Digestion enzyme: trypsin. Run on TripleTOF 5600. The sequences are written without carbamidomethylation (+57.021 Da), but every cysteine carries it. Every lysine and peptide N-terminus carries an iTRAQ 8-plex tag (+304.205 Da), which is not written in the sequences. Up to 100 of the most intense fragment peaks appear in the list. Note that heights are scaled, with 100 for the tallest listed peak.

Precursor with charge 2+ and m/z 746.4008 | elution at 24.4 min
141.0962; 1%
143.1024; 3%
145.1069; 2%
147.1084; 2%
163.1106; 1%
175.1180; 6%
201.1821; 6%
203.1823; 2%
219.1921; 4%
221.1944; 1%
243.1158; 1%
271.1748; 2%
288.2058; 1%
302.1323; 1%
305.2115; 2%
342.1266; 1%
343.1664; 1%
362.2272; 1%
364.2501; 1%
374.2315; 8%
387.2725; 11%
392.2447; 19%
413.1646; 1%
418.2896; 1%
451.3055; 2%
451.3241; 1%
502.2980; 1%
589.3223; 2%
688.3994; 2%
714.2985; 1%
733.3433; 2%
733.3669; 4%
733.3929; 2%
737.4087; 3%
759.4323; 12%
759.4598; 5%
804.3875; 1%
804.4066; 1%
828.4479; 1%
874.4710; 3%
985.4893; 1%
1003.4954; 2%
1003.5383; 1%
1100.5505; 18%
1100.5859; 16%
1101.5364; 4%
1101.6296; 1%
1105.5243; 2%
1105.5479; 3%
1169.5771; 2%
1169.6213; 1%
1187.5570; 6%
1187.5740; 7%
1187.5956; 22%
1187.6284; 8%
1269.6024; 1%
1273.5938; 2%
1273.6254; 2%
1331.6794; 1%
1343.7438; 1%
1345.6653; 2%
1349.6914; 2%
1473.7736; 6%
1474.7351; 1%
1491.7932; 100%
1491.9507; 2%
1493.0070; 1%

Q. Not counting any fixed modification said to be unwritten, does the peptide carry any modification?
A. No, there is none to report.

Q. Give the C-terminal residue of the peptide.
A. Arginine, written R.

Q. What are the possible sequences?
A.
1) SPEDAVSDVLR 99%

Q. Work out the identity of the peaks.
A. 175.1180: y1+, 271.1748: y2-NH3+, 288.2058: y2+, 302.1323: int VSD, 305.2115: intact tag, 342.1266: int PED, 364.2501: a1+, 387.2725: y3+, 392.2447: b1+, 413.1646: int PEDA, 502.2980: y4+, 589.3223: y5+, 688.3994: y6+, 733.3669: b4+, 737.4087: parent-H2O++, 759.4323: y7+, 804.4066: b5+, 874.4710: y8+, 985.4893: y9-H2O+, 1003.4954: y9+, 1100.5505: y10+, 1105.5243: b8+, 1491.7932: parent+

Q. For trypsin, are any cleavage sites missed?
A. No.

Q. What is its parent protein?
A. Fibronectin type III-like domain-containing protein (Ahy_A07g033557, A0A445C9U1), residues 316 to 326; the same sequence is also encoded elsewhere (other genes: 1).

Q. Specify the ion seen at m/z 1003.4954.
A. Identity of m/z 1003.4954: y9+ - the last 9 residues (EDAVSDVLR), charge 1+.